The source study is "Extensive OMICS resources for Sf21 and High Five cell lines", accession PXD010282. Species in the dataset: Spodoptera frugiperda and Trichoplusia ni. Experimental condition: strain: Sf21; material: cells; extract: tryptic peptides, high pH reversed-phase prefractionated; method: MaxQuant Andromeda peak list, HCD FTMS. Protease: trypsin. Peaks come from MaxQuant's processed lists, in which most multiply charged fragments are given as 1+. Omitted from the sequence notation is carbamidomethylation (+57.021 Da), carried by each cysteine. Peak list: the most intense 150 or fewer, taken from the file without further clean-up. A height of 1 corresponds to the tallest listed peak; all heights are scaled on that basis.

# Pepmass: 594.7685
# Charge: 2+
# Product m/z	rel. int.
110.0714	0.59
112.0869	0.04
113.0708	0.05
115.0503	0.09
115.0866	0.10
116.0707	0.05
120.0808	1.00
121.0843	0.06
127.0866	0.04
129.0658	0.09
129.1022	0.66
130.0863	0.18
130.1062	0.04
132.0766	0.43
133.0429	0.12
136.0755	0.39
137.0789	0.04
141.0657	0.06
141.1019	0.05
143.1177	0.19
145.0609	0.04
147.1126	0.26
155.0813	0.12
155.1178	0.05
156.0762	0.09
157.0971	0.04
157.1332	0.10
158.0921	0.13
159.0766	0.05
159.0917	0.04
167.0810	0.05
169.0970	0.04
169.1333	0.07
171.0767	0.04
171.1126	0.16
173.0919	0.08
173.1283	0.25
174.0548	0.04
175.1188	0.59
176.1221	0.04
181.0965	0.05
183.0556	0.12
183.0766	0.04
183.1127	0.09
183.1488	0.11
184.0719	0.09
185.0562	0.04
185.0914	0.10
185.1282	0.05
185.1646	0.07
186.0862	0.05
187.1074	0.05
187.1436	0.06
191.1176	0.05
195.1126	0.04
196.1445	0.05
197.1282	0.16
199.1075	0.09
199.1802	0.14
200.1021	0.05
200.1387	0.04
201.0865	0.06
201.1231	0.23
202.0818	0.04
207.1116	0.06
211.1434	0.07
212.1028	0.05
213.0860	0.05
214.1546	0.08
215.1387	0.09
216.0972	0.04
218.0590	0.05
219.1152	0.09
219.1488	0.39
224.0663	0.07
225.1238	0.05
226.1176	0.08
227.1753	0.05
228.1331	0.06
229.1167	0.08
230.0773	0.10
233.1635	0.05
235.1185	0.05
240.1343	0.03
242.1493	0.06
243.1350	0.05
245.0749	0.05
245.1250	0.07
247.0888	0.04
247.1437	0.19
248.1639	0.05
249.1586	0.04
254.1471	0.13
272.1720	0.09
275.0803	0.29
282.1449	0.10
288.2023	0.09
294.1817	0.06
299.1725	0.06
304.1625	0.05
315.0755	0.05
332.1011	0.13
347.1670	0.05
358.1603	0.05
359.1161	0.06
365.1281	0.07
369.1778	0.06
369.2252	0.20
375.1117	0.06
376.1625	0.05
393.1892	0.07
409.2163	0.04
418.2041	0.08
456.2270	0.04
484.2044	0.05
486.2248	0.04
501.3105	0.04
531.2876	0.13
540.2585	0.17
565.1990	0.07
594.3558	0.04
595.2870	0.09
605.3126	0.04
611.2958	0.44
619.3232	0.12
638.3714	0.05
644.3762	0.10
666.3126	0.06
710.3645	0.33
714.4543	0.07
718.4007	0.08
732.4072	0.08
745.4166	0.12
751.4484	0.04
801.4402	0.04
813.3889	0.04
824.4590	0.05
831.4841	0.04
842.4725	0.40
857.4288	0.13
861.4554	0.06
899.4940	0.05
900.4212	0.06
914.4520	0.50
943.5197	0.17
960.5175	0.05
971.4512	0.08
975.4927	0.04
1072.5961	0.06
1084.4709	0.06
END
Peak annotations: imm. R-NH3 (112.0869) | imm. F (120.0808) | imm. F 13C (121.0843) | imm. C(cam) (133.0429) | y1-NH3 (158.0921) | y1 (175.1188) | y1 13C (176.1221) | y2-NH3 (245.1250) | b2 (275.0803) | GFV internal (304.1625) | b3-NH3 (315.0755) | b3 (332.1011) | CGF internal (365.1281) | y3-NH3 (376.1625) | y3 (393.1892) | y4 (540.2585) | y5 (611.2958) | y6 (710.3645) | y7 (857.4288) | y8 (914.4520)
What it could be: {"NCGFVAFMSR": "99%"}
Molecular formula: C51H77N15O14S2; Share of listed intensity explained: 26%; Bonds covered: 7 of 9; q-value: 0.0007; Order not fixed by the main ion series: N1-C2, M8-S9